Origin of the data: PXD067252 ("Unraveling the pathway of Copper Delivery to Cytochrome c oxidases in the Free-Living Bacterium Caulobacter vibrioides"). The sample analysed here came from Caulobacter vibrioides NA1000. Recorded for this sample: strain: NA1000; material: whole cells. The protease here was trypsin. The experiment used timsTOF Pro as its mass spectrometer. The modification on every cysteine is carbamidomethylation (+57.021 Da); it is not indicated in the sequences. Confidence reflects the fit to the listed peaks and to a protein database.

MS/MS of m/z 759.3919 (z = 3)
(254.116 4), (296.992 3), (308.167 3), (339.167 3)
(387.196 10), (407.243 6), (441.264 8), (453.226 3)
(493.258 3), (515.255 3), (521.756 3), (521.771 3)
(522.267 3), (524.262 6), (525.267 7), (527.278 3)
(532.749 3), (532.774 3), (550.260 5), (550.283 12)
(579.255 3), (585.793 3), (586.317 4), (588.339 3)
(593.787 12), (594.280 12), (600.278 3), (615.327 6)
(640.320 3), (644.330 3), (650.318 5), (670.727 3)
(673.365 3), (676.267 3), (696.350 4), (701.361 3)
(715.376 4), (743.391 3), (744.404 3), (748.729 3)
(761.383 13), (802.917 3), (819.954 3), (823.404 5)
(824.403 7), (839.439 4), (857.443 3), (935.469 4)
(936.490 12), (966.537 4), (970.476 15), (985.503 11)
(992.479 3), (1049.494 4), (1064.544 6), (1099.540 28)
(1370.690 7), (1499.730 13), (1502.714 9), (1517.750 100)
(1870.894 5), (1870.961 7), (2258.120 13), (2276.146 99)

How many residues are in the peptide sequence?
It has 23 residues.

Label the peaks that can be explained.
254.116: y4-NH3²⁺; 308.167: b3; 387.196: y3; 407.243: b4; 521.756: b12²⁺; 524.262: y4; 532.774: y9²⁺; 550.283: b13²⁺; 701.361: y13-H2O²⁺; 743.391: b8; 802.917: y16²⁺; 823.404: y7; 839.439: b10-H2O; 857.443: b10; 935.469: y19²⁺; 936.490: y8; 985.503: b21-NH3²⁺; 1064.544: y9; 1099.540: b13

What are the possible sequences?
AHVVGHAAGGNAGLQLALDHPDR (prob. 99%)